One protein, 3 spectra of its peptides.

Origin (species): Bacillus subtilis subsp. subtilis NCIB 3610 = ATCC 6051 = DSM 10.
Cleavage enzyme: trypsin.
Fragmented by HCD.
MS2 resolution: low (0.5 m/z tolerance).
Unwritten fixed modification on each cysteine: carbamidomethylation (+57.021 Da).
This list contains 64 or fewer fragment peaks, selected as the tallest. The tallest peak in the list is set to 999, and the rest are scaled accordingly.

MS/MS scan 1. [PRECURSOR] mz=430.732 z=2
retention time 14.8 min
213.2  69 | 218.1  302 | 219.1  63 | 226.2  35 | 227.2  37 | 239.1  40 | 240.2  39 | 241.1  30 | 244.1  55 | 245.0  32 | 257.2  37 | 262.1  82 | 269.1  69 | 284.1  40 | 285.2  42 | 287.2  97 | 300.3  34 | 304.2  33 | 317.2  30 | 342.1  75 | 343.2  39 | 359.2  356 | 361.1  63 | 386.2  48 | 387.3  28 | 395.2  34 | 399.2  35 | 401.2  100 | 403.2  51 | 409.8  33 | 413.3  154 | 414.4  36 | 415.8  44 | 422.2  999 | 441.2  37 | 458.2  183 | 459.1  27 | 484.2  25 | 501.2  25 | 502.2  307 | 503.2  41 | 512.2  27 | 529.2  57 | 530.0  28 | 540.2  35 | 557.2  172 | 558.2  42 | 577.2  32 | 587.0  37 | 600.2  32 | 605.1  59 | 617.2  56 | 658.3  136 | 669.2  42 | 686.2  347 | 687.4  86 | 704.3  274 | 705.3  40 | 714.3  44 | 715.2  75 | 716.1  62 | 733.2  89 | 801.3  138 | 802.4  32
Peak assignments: 304.2: y2 +ER | 403.2: y3 +V | 502.2: y4 +V | 617.2: y5 +D | 704.3: y6 +S | 244.1: b2 +RS | 359.2: b3 +D | 458.2: b4 +V | 557.2: b5 +V | 686.2: b6 +E | 287.2: y2-NH3 | 484.2: y4-H2O | 600.2: y5-NH3 | 342.1: b3-NH3 | 441.2: b4-NH3 | 540.2: b5-NH3 | 658.3: a6 | 459.1: b4 M+1 | 503.2: y4 M+1 | 558.2: b5 M+1 | 687.4: b6 M+1 | 705.3: y6 M+1
Shortlist:
1. RSDVVER	firm, 99%

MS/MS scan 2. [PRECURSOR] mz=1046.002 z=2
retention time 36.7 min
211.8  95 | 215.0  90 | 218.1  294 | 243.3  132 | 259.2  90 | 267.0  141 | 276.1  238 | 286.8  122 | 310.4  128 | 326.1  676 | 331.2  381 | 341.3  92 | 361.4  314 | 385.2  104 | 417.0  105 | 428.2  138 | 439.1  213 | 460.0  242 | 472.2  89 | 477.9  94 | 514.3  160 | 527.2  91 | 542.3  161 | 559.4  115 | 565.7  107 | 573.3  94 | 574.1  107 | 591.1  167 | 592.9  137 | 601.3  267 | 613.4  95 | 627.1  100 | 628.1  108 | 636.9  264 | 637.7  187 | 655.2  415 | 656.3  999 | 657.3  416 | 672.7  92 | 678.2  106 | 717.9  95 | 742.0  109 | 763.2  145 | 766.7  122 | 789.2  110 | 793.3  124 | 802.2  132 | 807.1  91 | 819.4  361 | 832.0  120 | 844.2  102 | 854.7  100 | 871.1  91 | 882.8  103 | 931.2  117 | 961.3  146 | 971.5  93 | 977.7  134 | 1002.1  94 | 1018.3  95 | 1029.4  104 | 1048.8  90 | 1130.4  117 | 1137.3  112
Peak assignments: 218.1: y2 +AK | 331.2: y3 +I | 460.0: y4 +E | 559.4: y5 +V | 656.3: y6 +P | 819.4: y7 +Y | 961.3: y9 +AA | 844.2: y15²⁺ | 276.1: b2 +M[Oxidation]Q | 655.2: b5 +EHI | 1130.4: b9 | 627.1: a5 | 542.3: b4 or y5-NH3 | 657.3: y6 M+1
Shortlist:
1. M[Oxidation]QEHISEMQAAYPVEIAK	firm, 99%

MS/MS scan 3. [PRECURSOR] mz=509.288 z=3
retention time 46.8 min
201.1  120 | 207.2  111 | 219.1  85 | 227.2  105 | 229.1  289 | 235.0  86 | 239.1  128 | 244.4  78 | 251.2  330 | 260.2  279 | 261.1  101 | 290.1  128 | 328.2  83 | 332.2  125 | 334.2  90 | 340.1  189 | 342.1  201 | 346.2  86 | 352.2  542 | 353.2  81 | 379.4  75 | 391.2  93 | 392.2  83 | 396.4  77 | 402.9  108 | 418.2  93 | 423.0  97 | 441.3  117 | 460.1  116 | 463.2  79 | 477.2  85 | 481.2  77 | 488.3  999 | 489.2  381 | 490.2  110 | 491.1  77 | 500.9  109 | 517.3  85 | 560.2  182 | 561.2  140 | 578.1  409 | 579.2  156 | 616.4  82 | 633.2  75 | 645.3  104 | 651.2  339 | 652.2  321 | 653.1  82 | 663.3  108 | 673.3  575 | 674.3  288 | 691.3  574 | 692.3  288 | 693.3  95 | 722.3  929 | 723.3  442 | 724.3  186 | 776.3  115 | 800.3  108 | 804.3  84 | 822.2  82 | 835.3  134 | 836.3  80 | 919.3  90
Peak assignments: 260.2: y2 +LK | 391.2: y3 +M | 488.3: y4 +P | 244.4: y4²⁺ | 651.2: y5 +Y | 722.3: y6 +A | 835.3: y7 +I | 418.2: y7²⁺ | 251.2: b2 +IH | 352.2: b3 +T | 578.1: b5 +PE | 691.3: b6 +L | 346.2: b6²⁺ | 804.3: b7 +I | 402.9: b7²⁺ | 633.2: y5-H2O | 334.2: b3-H2O | 560.2: b5-H2O | 353.2: b3 M+1 | 489.2: y4 M+1 | 579.2: b5 M+1 | 692.3: b6 M+1 | 723.3: y6 M+1 | 836.3: y7 M+1
Shortlist:
1. IHTPELIAYPMLK	firm, 99%

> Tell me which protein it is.
Uncharacterized protein YcbJ (ycbJ, P42242).

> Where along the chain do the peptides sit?
RSDVVER (58-64), IHTPELIAYPMLK (88-100), MQEHISEMQAAYPVEIAK (266-283).

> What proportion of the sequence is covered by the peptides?
The sequence coverage is 38 of 306 residues, equal to 12%.